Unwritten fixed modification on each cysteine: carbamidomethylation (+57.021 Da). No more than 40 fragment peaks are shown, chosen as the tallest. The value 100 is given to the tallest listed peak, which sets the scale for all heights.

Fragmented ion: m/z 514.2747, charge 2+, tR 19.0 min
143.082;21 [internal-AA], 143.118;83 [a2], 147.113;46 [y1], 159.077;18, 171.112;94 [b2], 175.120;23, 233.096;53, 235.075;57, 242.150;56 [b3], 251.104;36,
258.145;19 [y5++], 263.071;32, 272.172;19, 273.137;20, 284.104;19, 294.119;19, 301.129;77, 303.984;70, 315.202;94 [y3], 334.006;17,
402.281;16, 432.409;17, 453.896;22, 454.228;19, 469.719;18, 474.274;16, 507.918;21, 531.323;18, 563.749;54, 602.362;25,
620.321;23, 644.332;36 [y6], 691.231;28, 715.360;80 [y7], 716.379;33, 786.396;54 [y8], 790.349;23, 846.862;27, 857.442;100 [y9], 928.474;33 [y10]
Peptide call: VAAAAEAEPAK [0.99]
PTMs: none; Calculated monoisotopic mass: 1026.5346 Da; Mass error: +0.3 ppm; Cleavages seen: 8 of 10; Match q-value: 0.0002

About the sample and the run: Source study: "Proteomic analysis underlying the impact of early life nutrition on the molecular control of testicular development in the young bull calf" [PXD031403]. The origin of the sample is Bos taurus. Holstein bull calves were fed a high or moderate plane of nutrition for the first 12 weeks of life. Testes parenchyma proteomes were compared to see how early life nutrition affects testicular development. Conditions of this sample: material: testes parenchyma. The proteins were cleaved with trypsin. Which instrument and fragmentation? Q Exactive and HCD.